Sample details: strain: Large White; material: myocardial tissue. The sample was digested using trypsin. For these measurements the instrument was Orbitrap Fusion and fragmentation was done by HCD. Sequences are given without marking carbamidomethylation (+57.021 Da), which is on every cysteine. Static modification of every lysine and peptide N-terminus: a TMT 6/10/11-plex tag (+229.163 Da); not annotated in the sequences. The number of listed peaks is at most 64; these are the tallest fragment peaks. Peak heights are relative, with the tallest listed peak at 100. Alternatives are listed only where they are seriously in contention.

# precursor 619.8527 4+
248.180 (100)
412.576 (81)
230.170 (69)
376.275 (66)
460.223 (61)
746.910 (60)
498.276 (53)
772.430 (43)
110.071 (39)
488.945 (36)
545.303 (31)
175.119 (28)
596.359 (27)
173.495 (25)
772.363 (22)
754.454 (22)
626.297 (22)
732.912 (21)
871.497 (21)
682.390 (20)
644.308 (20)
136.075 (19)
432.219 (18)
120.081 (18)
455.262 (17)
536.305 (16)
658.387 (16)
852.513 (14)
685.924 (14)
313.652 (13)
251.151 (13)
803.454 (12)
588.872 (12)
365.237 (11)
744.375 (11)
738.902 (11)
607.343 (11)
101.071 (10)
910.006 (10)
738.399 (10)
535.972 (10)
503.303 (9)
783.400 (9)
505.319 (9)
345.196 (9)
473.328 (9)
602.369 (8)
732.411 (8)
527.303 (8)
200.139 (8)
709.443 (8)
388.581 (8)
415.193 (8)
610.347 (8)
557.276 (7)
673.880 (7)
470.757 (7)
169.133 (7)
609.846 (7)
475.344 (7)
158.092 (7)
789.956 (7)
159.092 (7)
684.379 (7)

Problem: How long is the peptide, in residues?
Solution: Number of residues: 16.

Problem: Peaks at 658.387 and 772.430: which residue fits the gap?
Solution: The gap amounts to 114.043; the matching residue is asparagine (N) at residue mass 114.043.

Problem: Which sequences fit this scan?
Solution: RDYKVDQEIVNIIQER
Assignment confidence: confident

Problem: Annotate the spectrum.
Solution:
b6^3 412.576
whole tag 230.170
b8^2 746.910
b8^3 498.276
y6 772.430
y4 545.303
y1 175.119
y7 871.497
b7^2 682.390
Imm-Y 136.075
y3 432.219
b7^3 455.262
b9^3+i 536.305
y5 658.387
b2^2 251.151
b9^2 803.454
b8-NH3^2+i 738.902
Imm-Q 101.071
b11^2 910.006
b8-NH3^2 738.399
b9^3 535.972
y3-NH3 415.193
b6-NH3^2+i 610.347
b7-NH3^2 673.880
b6-NH3^2 609.846
y1-NH3 158.092